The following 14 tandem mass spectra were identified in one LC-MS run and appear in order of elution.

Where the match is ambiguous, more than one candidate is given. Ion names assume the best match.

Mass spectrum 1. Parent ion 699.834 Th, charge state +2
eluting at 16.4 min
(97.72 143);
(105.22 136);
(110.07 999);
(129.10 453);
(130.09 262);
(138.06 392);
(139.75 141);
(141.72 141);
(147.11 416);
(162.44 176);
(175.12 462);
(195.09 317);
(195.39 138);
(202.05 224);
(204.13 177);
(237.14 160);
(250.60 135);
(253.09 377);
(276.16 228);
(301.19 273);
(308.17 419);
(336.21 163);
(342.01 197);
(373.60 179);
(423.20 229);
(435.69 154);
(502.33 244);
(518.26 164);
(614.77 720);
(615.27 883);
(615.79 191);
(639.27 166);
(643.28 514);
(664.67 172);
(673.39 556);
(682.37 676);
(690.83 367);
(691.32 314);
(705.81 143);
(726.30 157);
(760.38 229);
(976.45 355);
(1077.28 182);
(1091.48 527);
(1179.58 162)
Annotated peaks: y1 = 147.11; y2 = 276.16; y4 = 518.26; y6 = 760.38; y8 = 976.45; y9 = 1091.48; y10++ = 614.77; y11++ = 643.28; b3 = 308.17; b4 = 423.20; b6 = 639.27; y1-H2O = 129.10; y1-NH3 = 130.09; parent-H2O++ = 690.83; parent-NH3++ = 691.32; int GH = 195.09; int HD = 253.09; imm. H = 110.07; y10++ iso1 = 615.27
Candidate: IGHDSELENQEK
Match probability: 0.99
Alternative assignments: nothing close

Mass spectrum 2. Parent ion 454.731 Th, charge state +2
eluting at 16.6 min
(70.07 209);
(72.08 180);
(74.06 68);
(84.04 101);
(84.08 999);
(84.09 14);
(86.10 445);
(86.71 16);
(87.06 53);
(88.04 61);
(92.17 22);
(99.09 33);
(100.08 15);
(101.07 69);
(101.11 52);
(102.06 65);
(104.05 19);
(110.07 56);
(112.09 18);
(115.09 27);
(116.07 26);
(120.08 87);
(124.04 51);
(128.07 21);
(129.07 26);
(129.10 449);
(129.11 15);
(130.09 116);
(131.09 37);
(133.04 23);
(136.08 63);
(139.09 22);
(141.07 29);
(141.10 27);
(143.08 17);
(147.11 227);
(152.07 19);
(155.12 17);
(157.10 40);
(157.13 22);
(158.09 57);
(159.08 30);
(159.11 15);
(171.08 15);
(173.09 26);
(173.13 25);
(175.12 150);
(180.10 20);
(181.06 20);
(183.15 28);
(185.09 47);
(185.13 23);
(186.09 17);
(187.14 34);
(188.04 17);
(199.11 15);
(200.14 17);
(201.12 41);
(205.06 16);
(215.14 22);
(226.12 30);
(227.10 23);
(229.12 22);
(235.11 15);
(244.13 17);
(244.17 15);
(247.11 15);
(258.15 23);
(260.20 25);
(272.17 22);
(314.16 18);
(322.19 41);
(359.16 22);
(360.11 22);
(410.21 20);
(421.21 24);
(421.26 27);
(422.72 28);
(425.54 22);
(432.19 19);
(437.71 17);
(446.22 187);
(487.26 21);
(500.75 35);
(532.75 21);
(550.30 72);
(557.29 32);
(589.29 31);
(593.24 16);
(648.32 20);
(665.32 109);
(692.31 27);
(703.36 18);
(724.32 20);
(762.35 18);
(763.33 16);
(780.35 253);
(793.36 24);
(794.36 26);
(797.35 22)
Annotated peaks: y1 = 175.12; y2 = 322.19; y3 = 421.26; y4 = 550.30; y5 = 665.32; y6 = 780.35; b2 = 244.13; b3 = 359.16; y1-NH3 = 158.09; y6-H2O = 762.35; y6-NH3 = 763.33; b2-H2O = 226.12; b2-NH3 = 227.10; a1 = 101.11; parent-NH3++ = 446.22; imm. V = 72.08; imm. E-H2O = 84.04; imm. K-NH3 = 84.08; imm. D = 88.04; imm. E = 102.06; imm. R-NH3 = 112.09; imm. F = 120.08; imm. R = 129.11
Candidate: KDDEVFR
Match probability: 0.99
Alternative assignments: nothing close

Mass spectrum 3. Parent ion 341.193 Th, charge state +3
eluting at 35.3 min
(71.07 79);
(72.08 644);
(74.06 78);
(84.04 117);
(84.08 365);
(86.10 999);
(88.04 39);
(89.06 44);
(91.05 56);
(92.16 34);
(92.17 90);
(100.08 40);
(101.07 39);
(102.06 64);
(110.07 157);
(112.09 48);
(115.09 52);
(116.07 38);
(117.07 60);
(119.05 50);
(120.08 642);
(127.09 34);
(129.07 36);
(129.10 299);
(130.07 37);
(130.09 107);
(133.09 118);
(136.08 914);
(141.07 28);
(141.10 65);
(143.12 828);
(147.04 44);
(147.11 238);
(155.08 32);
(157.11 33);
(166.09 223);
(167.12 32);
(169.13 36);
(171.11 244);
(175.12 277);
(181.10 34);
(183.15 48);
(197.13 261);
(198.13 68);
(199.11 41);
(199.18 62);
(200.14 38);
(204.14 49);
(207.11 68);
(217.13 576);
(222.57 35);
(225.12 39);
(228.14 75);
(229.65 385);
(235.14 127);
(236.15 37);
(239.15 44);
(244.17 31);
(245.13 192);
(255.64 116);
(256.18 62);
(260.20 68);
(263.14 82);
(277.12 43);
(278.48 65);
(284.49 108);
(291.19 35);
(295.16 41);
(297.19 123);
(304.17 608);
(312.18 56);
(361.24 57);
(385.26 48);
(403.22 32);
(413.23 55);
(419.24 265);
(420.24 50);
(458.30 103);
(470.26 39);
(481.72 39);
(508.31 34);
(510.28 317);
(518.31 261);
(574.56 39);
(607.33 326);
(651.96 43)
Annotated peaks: y1 = 175.12; y2 = 312.18; y3 = 413.23; y4 = 510.28; y4++ = 255.64; y5 = 607.33; y5++ = 304.17; y7+++ = 284.49; b2 = 171.11; y1-H2O = 157.11; y5-H2O++ = 295.16; a2 = 143.12; imm. V = 72.08; imm. T = 74.06; imm. H = 110.07; imm. R-NH3 = 112.09; imm. F = 120.08
Candidate: AVPFPPTHR
Match probability: 0.99
Alternative assignments: nothing close

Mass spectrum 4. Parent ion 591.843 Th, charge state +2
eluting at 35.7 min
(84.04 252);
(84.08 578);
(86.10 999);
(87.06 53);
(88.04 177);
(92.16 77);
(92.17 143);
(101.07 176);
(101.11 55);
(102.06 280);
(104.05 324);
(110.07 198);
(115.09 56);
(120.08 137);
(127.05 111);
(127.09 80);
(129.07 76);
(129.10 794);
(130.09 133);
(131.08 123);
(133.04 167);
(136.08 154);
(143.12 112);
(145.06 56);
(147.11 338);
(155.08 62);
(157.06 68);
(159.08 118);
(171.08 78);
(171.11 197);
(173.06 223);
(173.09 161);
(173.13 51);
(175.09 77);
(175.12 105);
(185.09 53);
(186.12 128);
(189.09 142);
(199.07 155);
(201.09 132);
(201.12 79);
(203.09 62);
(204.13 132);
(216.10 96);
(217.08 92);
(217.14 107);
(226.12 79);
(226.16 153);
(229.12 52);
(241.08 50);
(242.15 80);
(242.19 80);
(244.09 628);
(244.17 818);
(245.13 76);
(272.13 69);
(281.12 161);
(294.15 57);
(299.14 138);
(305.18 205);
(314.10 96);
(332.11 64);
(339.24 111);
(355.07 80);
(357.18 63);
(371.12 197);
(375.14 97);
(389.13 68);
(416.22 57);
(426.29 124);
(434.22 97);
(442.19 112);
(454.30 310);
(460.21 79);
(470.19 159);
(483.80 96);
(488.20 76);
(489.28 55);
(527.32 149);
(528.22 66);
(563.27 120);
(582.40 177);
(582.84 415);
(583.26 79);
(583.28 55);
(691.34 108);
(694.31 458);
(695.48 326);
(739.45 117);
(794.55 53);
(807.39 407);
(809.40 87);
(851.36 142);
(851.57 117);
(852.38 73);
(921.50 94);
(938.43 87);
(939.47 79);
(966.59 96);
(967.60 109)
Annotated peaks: y1 = 147.11; y2 = 244.17; y4 = 454.30; y5 = 582.40; y6 = 695.48; y7 = 794.55; y8 = 851.57; y8++ = 426.29; y9 = 966.59; y9++ = 483.80; y10++ = 527.32; b2 = 217.08; b3 = 332.11; b4 = 389.13; b5 = 488.20; y1-H2O = 129.10; y1-NH3 = 130.09; y2-H2O = 226.16; y3-H2O = 339.24; b2-H2O = 199.07; b3-H2O = 314.10; b4-H2O = 371.12; b5-H2O = 470.19; b6-H2O = 583.28; b8-NH3 = 809.40; b9-H2O = 921.50; a1 = 102.06; a2 = 189.09; a5 = 460.21; parent-H2O++ = 582.84; int DGV = 272.13; imm. E-H2O = 84.04; imm. K-NH3 = 84.08; imm. L/I = 86.10; imm. D = 88.04; imm. K = 101.11; y9 iso1 = 967.60
Candidate: ESDGVLKPLPK
Match probability: 0.99
Alternative assignments: nothing close
Likely co-fragmented peptide: GDAMIMEETGK, charge 2, m/z 591.26; its peaks: b2 = 173.06; y2 = 204.13; b3 = 244.09; y3 = 305.18; b4 = 375.14; y4 = 434.22; y5 = 563.27; y6 = 694.31; y7 = 807.39; y8 = 938.43

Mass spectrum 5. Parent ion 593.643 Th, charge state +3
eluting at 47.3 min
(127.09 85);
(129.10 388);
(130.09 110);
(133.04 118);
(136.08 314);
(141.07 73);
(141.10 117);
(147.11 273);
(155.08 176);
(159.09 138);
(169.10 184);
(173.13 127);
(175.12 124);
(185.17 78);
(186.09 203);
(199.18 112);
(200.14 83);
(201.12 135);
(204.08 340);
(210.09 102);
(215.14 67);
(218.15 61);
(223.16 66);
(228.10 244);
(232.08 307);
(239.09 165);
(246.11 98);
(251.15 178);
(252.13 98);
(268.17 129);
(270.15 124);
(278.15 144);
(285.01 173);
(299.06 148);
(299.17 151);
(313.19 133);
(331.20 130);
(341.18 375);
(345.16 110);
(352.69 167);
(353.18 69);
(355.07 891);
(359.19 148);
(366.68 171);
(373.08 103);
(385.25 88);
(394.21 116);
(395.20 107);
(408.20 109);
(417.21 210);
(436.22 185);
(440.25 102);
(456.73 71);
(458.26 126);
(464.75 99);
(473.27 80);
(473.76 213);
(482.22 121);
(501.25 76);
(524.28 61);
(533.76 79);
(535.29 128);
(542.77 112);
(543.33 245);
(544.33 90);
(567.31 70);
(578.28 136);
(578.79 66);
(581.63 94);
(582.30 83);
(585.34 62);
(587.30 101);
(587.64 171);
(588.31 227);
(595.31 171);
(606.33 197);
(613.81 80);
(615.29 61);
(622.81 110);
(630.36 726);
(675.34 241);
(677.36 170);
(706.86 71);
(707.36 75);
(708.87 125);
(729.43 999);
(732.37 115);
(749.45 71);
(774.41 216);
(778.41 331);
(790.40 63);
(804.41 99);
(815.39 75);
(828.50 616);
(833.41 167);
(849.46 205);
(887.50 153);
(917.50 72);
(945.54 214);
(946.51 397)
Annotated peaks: y1 = 147.11; y2 = 278.15; y4 = 436.22; y5 = 535.29; y6 = 606.33; y7 = 677.36; y8 = 778.41; y9 = 849.46; y10 = 946.51; y10++ = 473.76; y11++ = 524.28; y15++ = 774.41; b2 = 232.08; b3 = 345.16; b4 = 482.22; b5 = 595.31; b6 = 732.37; b6++ = 366.68; b7 = 833.41; b7++ = 417.21; b9++ = 501.25; b11++ = 587.30; b12++ = 622.81; y1-H2O = 129.10; y1-NH3 = 130.09; y10-H2O++ = 464.75; y14-H2O++ = 708.87; b7-H2O = 815.39; b7-H2O++ = 408.20; b8-H2O++ = 456.73; b10-H2O++ = 542.77; b11-H2O++ = 578.28; b12-H2O++ = 613.81; b14-H2O++ = 706.86; a1 = 133.04; a2 = 204.08; a5 = 567.31; parent-H2O+++ = 587.64; int TPA-H2O = 252.13; int TPA = 270.15; int PATA = 341.18; b14-H2O++ iso1 = 707.36
Candidate: C[+57.0215]AIHLHTPATAAVSAMK
Match probability: 0.99
Alternative assignments: nothing close
Likely co-fragmented peptide: ASSIVVSGTPIR, charge 2, m/z 593.85; its peaks: y1 = 175.12; b3 = 246.11; b4 = 359.19; b5 = 458.26; y6 = 630.36; y7 = 729.43; y8 = 828.50

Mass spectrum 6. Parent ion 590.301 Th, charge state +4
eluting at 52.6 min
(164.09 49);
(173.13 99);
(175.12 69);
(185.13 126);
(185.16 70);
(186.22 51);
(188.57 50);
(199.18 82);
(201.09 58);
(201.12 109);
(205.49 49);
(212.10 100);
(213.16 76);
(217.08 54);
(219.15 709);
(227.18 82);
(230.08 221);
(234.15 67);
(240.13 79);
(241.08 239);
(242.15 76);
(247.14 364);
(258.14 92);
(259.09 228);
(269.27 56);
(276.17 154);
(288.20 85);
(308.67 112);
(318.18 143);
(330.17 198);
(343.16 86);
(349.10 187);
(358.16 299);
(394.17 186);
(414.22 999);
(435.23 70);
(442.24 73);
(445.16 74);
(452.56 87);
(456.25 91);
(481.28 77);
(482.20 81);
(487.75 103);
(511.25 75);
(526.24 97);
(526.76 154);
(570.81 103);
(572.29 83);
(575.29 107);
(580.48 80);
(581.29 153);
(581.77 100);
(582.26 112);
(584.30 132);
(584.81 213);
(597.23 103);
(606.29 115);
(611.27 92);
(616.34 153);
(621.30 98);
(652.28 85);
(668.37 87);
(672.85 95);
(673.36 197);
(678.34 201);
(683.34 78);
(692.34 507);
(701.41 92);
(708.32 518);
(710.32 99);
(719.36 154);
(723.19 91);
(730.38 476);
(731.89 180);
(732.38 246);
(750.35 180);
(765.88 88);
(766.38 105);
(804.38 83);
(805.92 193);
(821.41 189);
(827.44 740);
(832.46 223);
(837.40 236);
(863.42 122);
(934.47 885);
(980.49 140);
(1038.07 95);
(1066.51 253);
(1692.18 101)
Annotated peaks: y2 = 288.20; y6 = 616.34; y6++ = 308.67; y7 = 673.36; y8 = 730.38; y9 = 827.44; y9++ = 414.22; b3 = 330.17; b15++ = 766.38; b15+++ = 511.25; int PGG = 212.10; int GGD = 230.08; int DGLG = 343.16
Candidate: EISTDGLGGGDC[+57.0215]LKKPGGAGEARL
Match probability: 0.90
Alternative assignments: TDHGADIVSRPPHFPGGPSLGSR as its M+1 isotope (0.05)

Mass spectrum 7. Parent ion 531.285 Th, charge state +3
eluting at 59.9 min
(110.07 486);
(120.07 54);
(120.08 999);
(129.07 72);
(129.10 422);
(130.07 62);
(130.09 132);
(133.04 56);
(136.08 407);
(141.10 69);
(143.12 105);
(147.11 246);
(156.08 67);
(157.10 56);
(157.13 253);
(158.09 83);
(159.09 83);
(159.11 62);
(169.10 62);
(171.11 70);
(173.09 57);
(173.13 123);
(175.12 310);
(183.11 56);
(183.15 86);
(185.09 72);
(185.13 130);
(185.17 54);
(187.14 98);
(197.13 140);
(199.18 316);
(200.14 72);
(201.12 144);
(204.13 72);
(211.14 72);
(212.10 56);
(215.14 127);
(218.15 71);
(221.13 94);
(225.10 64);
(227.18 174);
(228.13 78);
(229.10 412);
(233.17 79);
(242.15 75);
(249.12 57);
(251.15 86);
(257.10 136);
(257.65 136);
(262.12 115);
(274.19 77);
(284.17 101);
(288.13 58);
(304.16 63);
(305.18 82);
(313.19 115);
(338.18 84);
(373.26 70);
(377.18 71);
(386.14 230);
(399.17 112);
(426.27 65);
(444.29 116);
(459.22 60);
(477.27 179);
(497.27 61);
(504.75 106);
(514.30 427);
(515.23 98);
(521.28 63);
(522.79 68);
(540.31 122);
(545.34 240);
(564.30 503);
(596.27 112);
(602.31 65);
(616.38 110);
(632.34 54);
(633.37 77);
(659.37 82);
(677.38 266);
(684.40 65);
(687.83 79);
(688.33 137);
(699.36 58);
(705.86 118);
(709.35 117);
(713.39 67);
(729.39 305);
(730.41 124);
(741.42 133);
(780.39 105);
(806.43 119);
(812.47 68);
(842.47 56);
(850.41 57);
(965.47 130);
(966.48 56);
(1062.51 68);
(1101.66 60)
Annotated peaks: y1 = 175.12; y2 = 304.16; y4 = 514.30; y4++ = 257.65; y6 = 684.40; y7 = 741.42; y8 = 812.47; b2 = 225.10; b3 = 338.18; b5 = 596.27; b6 = 709.35; b7 = 780.39; b10 = 965.47; y1-NH3 = 158.09; y4-NH3 = 497.27; imm. H = 110.07
Candidate: SHLEELAAGGIPIER
Match probability: 0.99
Alternative assignments: nothing close

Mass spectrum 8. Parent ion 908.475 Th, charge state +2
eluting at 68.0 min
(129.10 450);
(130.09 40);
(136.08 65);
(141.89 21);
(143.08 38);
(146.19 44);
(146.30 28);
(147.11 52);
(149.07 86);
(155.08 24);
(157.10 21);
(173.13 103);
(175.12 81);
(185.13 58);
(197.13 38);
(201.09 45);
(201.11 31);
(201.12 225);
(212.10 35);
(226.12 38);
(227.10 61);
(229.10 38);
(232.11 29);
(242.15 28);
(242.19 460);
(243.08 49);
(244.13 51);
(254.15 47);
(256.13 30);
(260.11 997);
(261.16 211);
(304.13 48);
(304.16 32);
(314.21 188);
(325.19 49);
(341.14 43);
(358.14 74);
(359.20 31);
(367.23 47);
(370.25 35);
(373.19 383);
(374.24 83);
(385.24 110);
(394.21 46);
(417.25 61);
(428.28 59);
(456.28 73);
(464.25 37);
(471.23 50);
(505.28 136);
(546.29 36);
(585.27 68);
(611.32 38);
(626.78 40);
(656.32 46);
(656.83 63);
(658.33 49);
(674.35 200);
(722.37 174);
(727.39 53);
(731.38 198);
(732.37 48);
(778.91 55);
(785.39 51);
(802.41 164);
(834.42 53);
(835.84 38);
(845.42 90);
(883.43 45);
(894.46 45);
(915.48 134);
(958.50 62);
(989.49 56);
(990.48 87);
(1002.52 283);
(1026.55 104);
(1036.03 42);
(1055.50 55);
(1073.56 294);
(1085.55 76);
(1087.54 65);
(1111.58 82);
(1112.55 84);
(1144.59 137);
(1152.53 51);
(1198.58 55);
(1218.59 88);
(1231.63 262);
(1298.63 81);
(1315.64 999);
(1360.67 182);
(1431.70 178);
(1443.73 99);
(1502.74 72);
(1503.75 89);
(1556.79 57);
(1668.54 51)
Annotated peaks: y1 = 175.12; y2 = 304.16; y3 = 417.25; y4 = 546.29; y6 = 674.35; y7 = 802.41; y8 = 915.48; y9 = 1002.52; y10 = 1073.56; y11 = 1144.59; y12 = 1231.63; y13 = 1360.67; y14 = 1431.70; y15 = 1502.74; b2 = 201.12; b3 = 314.21; b4 = 385.24; b5 = 456.28; b4-H2O = 367.23; a2 = 173.13; a5 = 428.28; y15 iso1 = 1503.75
Candidate: SLLAAESAASLQGAELER
Match probability: 0.99
Alternative assignments: nothing close
Likely co-fragmented peptide: MQLKPMEINPEMLNK, charge 2, m/z 908.47; its peaks: y1 = 147.11; b2 = 260.11; y2 = 261.16; b3 = 373.19; y3 = 374.24; y4 = 505.28; y7 = 845.42; y8 = 958.50; b9 = 1085.55; y9 = 1087.54; y10 = 1218.59; y11 = 1315.64; y12 = 1443.73

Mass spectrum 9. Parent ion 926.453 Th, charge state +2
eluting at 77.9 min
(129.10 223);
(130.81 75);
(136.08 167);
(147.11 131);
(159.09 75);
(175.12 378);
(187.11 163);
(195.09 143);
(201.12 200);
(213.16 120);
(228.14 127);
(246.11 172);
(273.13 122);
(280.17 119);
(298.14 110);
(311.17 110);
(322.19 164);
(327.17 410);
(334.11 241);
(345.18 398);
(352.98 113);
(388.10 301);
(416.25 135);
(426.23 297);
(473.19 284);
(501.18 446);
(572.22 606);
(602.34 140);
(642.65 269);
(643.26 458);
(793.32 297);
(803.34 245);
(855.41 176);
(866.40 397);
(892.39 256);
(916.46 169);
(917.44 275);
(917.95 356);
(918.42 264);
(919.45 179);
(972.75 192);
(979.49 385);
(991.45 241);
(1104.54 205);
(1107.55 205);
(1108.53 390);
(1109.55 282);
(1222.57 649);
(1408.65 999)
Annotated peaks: y1 = 175.12; y2 = 322.19; y7 = 866.40; y8 = 979.49; y9 = 1108.53; y10 = 1222.57; y11 = 1408.65; b2 = 187.11; b4 = 345.18; b4-H2O = 327.17; b5-H2O = 426.23; parent-H2O++ = 917.44; int TV = 201.12; int QV = 228.14; int SGT = 246.11; int EIDD = 473.19; imm. W = 159.09; parent-H2O++ iso1 = 917.95
Candidate: VSGTVWNEIDDSQVFR
Match probability: 0.99
Alternative assignments: nothing close

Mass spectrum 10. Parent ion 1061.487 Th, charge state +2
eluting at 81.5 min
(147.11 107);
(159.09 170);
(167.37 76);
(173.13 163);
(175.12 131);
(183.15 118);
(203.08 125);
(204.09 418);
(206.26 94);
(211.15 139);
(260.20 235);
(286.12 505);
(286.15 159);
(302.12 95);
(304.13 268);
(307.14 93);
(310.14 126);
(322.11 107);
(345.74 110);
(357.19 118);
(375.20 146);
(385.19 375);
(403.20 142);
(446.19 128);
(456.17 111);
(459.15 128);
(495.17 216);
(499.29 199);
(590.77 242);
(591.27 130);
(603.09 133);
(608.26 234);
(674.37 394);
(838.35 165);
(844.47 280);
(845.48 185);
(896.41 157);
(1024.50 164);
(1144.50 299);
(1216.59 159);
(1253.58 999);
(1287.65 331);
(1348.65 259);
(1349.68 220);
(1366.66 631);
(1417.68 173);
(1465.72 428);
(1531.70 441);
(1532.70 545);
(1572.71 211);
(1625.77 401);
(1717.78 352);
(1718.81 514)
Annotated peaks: y1 = 147.11; y2 = 260.20; y6 = 674.37; y8 = 844.47; y11 = 1216.59; y12 = 1287.65; y14 = 1531.70; y15 = 1717.78; b5 = 591.27; imm. W = 159.09; y14 iso1 = 1532.70
Candidate: M[+15.9949]GTVWDEAEQDGIGEEVLK
Match probability: 0.85
Alternative assignments: nothing close

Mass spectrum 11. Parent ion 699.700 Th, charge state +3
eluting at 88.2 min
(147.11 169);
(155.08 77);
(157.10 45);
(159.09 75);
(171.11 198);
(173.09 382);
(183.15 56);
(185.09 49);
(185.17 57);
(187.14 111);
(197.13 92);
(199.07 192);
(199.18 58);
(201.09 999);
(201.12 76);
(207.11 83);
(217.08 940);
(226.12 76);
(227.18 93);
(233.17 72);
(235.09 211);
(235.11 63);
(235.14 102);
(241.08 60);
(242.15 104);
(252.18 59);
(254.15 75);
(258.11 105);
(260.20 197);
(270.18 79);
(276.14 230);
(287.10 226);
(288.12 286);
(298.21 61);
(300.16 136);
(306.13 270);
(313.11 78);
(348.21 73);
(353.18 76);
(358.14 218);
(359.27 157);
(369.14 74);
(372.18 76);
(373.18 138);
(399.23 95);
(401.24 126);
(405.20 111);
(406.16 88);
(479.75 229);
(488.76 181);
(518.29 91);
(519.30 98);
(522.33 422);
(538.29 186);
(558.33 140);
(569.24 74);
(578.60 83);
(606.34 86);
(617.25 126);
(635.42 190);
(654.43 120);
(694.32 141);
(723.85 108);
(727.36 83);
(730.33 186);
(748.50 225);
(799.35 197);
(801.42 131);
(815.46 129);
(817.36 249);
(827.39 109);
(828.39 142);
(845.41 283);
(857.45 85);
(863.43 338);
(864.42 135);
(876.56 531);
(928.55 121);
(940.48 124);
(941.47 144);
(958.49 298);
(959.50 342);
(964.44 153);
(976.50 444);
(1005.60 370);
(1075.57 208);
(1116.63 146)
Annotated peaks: y1 = 147.11; y2 = 260.20; y3 = 359.27; y4 = 522.33; y5 = 635.42; y6 = 748.50; y8 = 876.56; y9 = 1005.60; b3 = 373.18; b5 = 617.25; b6 = 730.33; b7 = 817.36; y10-NH3 = 1116.63; y10-H2O++ = 558.33; b2-H2O = 226.12; b7-H2O = 799.35; int GAI = 242.15; int EGA = 258.11; int AII = 298.21
Candidate: DKEDELSFQEGAIIYVIK
Match probability: 0.99
Alternative assignments: nothing close

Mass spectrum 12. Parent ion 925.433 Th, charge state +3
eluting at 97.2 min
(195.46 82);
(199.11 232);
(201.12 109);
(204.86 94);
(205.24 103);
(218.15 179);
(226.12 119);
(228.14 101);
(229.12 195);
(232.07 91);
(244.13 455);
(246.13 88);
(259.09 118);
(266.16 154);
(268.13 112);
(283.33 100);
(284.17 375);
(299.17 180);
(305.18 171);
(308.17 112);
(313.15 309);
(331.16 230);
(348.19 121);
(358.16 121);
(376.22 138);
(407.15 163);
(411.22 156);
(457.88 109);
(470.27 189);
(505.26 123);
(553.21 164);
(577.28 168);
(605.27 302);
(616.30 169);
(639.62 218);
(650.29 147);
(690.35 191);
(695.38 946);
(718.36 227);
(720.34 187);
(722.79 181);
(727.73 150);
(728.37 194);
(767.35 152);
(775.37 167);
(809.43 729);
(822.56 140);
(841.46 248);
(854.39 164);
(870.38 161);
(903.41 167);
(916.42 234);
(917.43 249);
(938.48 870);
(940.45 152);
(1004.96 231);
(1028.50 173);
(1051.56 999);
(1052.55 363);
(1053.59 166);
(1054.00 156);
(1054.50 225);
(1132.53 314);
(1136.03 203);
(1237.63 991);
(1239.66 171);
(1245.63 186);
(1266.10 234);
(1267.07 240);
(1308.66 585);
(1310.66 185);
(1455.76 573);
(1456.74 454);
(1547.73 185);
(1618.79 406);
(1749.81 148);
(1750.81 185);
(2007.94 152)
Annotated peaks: y2 = 284.17; y4 = 470.27; y6 = 695.38; y6++ = 348.19; y7 = 809.43; y8 = 938.48; y9 = 1051.56; y10 = 1237.63; y11 = 1308.66; y12 = 1455.76; y12++ = 728.37; y13 = 1618.79; y14 = 1749.81; y16 = 2007.94; y17++ = 1054.00; y21++ = 1266.10; b3 = 244.13; b4 = 331.16; b8 = 767.35; y2-H2O = 266.16; b3-H2O = 226.12; b4-H2O = 313.15; b7-H2O = 650.29; int VE-CO = 201.12; int VE = 229.12; int EE = 259.09; int VEE = 358.16; y17++ iso1 = 1054.50; y14 iso1 = 1750.81
Candidate: SGVSSSYVEEMYFAWLENPQSVHK
Match probability: 0.99
Alternative assignments: nothing close

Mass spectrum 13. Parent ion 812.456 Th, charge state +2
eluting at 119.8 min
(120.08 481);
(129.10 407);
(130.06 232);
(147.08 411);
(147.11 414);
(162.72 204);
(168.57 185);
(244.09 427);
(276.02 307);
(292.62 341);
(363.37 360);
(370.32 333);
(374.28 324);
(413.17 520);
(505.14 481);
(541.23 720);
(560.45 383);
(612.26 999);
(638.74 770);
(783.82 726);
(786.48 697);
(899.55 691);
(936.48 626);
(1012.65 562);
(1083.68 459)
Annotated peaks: y1 = 147.11; y7 = 786.48; y8 = 899.55; y9 = 1012.65; y10 = 1083.68; b4 = 413.17; b5 = 541.23; b6 = 612.26; y1-H2O = 129.10; int DQ = 244.09
Candidate: [-17.0265]-QSVDQALLNGLELLK
Match probability: 0.90
Alternative assignments: nothing close

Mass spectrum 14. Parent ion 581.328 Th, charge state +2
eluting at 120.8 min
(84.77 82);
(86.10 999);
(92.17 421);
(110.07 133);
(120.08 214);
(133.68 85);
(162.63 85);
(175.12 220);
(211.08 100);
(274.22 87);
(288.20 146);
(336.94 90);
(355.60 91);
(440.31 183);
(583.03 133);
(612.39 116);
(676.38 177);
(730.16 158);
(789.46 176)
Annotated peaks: y1 = 175.12; y2 = 288.20; y6 = 676.38; y7 = 789.46; imm. L/I = 86.10; imm. F = 120.08
Candidate: ERSLFPGSLR
Match probability: 0.90
Alternative assignments: nothing close

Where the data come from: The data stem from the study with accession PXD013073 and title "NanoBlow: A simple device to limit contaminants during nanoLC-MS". Organism: Mus musculus. Sample details: material: brain tryptic digest; dose: 100 ng peptide injected. Enzymatic digestion was performed using trypsin. MS instrument: Q Exactive | fragmentation: HCD.